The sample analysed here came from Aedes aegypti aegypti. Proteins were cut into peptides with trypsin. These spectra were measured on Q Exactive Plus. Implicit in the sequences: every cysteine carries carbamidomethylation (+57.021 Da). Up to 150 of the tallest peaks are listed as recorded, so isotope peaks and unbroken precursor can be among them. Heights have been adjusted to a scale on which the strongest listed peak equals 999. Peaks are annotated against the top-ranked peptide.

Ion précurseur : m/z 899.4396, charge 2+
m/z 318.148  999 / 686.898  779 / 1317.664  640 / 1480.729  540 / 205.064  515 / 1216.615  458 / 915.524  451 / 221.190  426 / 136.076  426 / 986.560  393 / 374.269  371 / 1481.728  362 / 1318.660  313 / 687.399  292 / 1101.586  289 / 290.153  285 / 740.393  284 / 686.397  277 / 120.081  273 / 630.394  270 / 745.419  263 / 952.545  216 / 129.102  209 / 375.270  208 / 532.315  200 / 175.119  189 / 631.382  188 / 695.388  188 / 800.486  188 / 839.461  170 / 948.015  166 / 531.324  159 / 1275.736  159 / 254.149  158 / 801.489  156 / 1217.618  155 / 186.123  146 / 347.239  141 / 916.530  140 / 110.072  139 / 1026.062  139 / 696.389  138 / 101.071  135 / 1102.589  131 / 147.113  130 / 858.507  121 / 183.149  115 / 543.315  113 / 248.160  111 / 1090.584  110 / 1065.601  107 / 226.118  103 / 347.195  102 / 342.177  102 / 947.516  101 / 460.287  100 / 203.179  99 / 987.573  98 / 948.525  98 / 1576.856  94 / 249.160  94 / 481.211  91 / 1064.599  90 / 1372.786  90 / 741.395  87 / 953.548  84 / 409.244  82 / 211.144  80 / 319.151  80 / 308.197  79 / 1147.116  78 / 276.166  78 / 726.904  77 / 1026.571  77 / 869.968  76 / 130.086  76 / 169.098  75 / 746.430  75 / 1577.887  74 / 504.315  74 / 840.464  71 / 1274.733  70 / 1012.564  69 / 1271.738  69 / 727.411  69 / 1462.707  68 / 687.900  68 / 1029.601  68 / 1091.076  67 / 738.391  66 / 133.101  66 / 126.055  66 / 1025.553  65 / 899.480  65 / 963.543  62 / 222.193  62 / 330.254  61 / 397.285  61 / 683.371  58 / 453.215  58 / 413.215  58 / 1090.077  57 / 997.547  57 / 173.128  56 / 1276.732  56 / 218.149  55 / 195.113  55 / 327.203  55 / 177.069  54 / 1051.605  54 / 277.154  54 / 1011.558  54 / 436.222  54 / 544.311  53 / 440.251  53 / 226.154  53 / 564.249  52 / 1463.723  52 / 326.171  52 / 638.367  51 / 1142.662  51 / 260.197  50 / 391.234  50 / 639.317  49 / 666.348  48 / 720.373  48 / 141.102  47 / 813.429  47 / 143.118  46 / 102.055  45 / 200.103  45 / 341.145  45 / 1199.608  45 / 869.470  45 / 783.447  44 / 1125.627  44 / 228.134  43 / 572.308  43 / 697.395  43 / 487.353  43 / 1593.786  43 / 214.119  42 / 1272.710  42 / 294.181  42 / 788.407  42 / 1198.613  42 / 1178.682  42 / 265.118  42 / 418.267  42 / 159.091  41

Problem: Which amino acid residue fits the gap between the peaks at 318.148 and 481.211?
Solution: A gap of 163.063 fits tyrosine (Y), residue mass 163.063.

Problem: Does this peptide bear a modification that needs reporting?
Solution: Yes. Mods: oxidation on M1.

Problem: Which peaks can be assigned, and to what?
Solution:
y1	175.119
y2	276.166
y4	460.287
y5	531.324
y6	630.394
y7	745.419
y8	858.507
y9	915.524
y10	986.560
y11	1101.586
y12	1216.615
y13	1317.664
y14	1480.729
b2	205.064
b3	318.148
b4	481.211
y12-H2O	1198.613
y14-H2O	1462.707
y15-H2O 2+	788.407
b3-CH4SO	254.149
b5-H2O	564.249
a2	177.069
a3	290.153
a4	453.215
int(LY-CO)	249.160
int(YT)	265.118
int(LY)	277.154
immonium Y	136.076
b3 isotope	319.151
y7 isotope	746.430
y9 isotope	916.530
y11 isotope	1102.589
y12-H2O isotope	1199.608
y12 isotope	1217.618
y13 isotope	1318.660
y14-H2O isotope	1463.723
y14 isotope	1481.728

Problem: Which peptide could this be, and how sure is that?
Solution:
1. M[Oxidation]GLYTDDAGIDVALATR (confidence 0.99)

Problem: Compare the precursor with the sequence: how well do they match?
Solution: The calculated m/z is 899.4380, so the error is +1.8 ppm.

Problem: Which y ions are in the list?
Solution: y1, y2, y4, y5, y6, y7, y8, y9, y10, y11, y12, y13 and y14.